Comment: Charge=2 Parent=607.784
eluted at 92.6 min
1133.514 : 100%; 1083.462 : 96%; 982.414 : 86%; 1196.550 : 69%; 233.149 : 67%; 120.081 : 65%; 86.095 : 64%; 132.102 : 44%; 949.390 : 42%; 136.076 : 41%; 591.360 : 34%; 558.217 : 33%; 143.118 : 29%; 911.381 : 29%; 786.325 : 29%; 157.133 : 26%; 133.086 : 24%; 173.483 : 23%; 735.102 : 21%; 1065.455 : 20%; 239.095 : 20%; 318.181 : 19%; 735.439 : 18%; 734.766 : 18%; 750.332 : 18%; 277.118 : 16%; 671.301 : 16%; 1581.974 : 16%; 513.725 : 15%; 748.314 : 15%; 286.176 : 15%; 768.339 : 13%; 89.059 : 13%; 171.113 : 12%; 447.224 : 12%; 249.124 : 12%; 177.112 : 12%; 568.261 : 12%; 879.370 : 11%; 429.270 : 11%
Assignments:
mz,ion
86.095,L/I immonium
120.081,F immonium
132.102,y1
136.076,Y immonium
143.118,a2
171.113,b2
233.149,y2
249.124,internal FE-CO
277.118,internal FE
286.176,y3-H2O
318.181,b3
447.224,b4
748.314,b7
750.332,y7-H2O
768.339,y7
879.370,y8-H2O
911.381,b8
982.414,b9
1065.455,b10-H2O
1083.462,b10
Suggested sequence: GLFEGDEYATL [firm, 99%]
Modified residues: none
Calculated mass: 1213.5503 Da
Matched intensity: 55%
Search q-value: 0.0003
Protein match: Cytoplasmic dynein 1 heavy chain 1 (DYNC1H1, Q14204)
Location: 3019-3029
Species: Homo sapiens
Precursor neutral mass: 1213.553 Da
Order taken from the database: G1-L2, G5-E7

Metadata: The sample is from Homo sapiens. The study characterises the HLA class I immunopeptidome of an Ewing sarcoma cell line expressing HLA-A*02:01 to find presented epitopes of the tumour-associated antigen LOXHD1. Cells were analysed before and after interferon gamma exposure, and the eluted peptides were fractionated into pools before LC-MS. Sample details: run type: fraction series; strain: SK-N-MC expressing HLA-A*02:01; material: cells; health: Ewing sarcoma; treatment: untreated; extract: HLA class I peptides (bb7.2 immunoprecipitation); fraction: 7. No protease was used to prepare these peptides. The mass spectrometer used for acquisition was Orbitrap Fusion.